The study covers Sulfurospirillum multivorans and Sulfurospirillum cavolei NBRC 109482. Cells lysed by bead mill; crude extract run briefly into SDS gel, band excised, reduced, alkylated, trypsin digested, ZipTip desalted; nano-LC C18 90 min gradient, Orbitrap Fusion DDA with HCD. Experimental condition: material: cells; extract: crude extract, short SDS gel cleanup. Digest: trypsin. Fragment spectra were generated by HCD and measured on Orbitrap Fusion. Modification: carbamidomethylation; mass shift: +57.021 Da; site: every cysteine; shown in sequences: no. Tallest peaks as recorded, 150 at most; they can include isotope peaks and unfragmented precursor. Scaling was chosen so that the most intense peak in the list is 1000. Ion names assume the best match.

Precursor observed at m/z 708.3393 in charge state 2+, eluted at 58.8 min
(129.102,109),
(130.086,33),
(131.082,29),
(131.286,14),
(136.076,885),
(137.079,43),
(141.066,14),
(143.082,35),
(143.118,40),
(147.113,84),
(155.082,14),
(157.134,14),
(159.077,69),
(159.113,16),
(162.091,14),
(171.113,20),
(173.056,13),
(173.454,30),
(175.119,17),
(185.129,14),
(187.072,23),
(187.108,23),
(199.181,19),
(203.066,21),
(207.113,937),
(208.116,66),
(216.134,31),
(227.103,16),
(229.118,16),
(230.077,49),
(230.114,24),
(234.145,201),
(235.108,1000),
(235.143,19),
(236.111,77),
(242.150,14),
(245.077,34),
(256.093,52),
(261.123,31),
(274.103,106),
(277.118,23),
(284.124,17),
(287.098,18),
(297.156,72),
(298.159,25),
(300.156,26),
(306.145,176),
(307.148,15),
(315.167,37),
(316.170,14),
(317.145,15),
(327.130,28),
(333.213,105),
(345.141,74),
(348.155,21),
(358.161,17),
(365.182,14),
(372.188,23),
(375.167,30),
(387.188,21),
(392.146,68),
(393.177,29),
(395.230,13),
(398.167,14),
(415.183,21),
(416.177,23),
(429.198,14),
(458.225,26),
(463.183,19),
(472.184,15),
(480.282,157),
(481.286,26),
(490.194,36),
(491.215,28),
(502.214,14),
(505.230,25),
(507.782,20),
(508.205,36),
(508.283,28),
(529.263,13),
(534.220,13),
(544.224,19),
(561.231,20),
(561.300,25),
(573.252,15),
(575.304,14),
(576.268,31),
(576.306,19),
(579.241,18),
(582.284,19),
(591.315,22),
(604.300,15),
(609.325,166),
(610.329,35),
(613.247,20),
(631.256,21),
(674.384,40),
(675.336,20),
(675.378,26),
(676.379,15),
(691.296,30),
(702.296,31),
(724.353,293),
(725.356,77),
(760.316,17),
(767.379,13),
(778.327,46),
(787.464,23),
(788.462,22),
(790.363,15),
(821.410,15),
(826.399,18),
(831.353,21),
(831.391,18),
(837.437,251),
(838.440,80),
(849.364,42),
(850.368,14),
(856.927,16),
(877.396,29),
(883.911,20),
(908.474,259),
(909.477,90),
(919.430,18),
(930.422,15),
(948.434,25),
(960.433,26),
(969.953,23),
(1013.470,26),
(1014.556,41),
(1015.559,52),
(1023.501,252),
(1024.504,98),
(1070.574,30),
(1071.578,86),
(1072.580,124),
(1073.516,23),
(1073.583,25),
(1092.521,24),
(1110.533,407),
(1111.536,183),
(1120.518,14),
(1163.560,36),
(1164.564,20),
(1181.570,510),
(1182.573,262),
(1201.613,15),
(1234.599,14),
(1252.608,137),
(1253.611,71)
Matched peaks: b2 at 235.11 | a2 at 207.11 | Imm-Y at 136.08 | y11 at 1181.57 | y10 at 1110.53 | y6 at 724.35 | y11 isotope at 1182.57 | y8 at 908.47 | y9 at 1023.50 | y7 at 837.44 | y2 at 234.15 | y10 isotope at 1111.54 | b3 at 306.15 | y5 at 609.33 | y4 at 480.28 | y12 at 1252.61 | y1-H2O at 129.10 | internal ASD at 274.10 | y3 at 333.21 | y9 isotope at 1024.50 | y8 isotope at 909.48 | y1 at 147.11 | y7 isotope at 838.44 | b2 isotope at 236.11 | y6 isotope at 725.36 | internal AASD at 345.14 | y12 isotope at 1253.61 | internal AS at 159.08 | internal DEF at 392.15 | a2 isotope at 208.12 | internal ASD-H2O at 256.09 | Imm-Y isotope at 137.08 | y11-H2O at 1163.56 | b5-H2O at 490.19 | b5 at 508.21 | internal AA at 143.08 | y5 isotope at 610.33 | internal DE at 245.08 | y1-NH3 at 130.09 | y2-H2O at 216.13 | b4-H2O at 375.17 | b4 at 393.18 | internal AS-CO at 131.08 | internal DEFV at 491.22 | y4 isotope at 481.29 | internal DAL at 300.16 | internal LDEF at 505.23 | y10-H2O at 1092.52 | internal AAS at 230.11 | internal EF at 277.12 | internal DA at 187.07 | y5-H2O at 591.32 | internal SDAL at 387.19 | internal SD at 203.07 | internal DALD at 415.18 | y11-H2O isotope at 1164.56 | b6-H2O at 561.23 | y11-H2O 2+ at 582.28 | b6 at 579.24 | internal LDE at 358.16 | internal LD at 229.12 | b3 isotope at 307.15 | internal ALDE at 429.20 | internal AS-H2O at 141.07 | y12-H2O at 1234.60 | a4 at 365.18 | internal AL at 185.13 | internal AL-CO at 157.13
Potential peptides:
  YAASDALDEFVSK [0.99]
PTMs: none; Chemical formula: C63H94N14O23; Calculated mass: 1414.6616 Da; Precursor error: +1.7 ppm; Intensity explained: 80%; Species: Sulfurospirillum multivorans; Order not shown by the fragments: none
Apparently also in the isolation window: VSTADTDAYKIEASYDFTK [z=3] - b2 at 187.11 | y3 at 395.23 | y7 at 831.39 | y8 at 960.43 | y9 at 1073.52 | y10 at 1201.61